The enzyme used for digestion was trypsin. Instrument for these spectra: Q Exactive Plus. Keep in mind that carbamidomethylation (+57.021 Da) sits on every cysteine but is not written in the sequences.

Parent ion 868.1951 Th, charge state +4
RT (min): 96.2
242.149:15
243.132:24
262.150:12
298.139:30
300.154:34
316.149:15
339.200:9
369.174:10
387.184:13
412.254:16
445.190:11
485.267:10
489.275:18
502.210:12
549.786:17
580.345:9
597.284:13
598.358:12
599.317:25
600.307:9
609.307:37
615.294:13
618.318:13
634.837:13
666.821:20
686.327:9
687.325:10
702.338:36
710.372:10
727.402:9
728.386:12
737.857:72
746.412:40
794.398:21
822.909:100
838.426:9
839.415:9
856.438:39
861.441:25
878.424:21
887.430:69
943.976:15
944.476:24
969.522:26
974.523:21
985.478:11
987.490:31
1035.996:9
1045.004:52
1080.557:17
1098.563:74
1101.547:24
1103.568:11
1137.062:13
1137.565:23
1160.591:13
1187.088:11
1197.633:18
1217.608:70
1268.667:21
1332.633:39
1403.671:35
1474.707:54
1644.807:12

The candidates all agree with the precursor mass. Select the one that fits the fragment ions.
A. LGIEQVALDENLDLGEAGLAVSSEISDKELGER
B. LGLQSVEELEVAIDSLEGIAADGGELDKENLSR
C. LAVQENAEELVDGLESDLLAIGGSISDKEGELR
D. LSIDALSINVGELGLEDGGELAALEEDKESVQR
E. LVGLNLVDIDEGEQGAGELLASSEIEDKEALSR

The answer is B. Matched b and y ions stand at 0 for A, 33 for B, 3 for C, 4 for D and 1 for E.

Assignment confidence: very high, 99%
Annotated peaks: [(822.909, "y16++"), (1098.563, "b10"), (737.857, "y14++"), (1217.608, "y11"), (887.430, "y17++"), (1474.707, "y14"), (1045.004, "y20++"), (746.412, "y6"), (1332.633, "y12"), (856.438, "b8"), (609.307, "y11++"), (702.338, "y13++"), (1403.671, "y13"), (300.154, "int EVA"), (987.490, "y19++"), (298.139, "int SVE-H2O"), (969.522, "b9"), (861.441, "y7"), (944.476, "y18++ iso1"), (243.132, "int EL"), (1101.547, "y21++"), (1137.565, "y22++ iso1"), (1268.667, "b12"), (974.523, "y8"), (794.398, "y15++"), (878.424, "y17-H2O++"), (666.821, "y12++"), (489.275, "y4"), (1197.633, "b11"), (1080.557, "b10-H2O"), (412.254, "b4"), (316.149, "int SVE"), (943.976, "y18++"), (242.149, "int LQ"), (618.318, "y5"), (1160.591, "y10"), (1137.062, "y22++"), (387.184, "int AIDS"), (1644.807, "y16"), (598.358, "b6"), (262.150, "y2"), (445.190, "int SVEE"), (1103.568, "y9"), (710.372, "b7-NH3"), (485.267, "int KENL"), (838.426, "b8-H2O"), (727.402, "b7"), (1035.996, "y20-H2O++"), (839.415, "b8-NH3"), (580.345, "b6-H2O"), (600.307, "y5-H2O")]